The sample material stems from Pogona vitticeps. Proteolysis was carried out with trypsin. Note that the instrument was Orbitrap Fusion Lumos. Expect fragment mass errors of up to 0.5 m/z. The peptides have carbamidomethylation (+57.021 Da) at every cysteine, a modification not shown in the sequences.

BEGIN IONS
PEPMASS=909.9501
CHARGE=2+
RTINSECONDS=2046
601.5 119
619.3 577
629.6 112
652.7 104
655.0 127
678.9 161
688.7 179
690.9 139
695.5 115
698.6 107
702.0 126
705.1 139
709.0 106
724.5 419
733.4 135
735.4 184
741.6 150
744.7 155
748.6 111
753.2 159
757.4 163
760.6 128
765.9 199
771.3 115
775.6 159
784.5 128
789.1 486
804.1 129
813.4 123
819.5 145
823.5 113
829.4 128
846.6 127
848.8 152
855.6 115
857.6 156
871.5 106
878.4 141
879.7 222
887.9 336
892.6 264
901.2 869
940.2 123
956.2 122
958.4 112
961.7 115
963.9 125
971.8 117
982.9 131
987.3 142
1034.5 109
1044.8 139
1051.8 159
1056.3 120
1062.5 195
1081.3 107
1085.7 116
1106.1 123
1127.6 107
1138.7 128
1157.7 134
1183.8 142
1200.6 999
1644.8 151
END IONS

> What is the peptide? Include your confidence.
LEETQRTLNDTNTQR, 99%

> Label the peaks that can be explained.
619.3  y5
724.5  y12^2
757.4  b6
789.1  y13^2
901.2  parent-H2O^2
1062.5  y9
1085.7  b9
1200.6  b10
1644.8  b14

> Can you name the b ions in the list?
b6, b9, b10 and b14.

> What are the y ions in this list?
y5, y9, y12 and y13.

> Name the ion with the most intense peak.
That peak, m/z 1200.6, is b10: the first 10 residues (LEETQRTLND), charge 1+.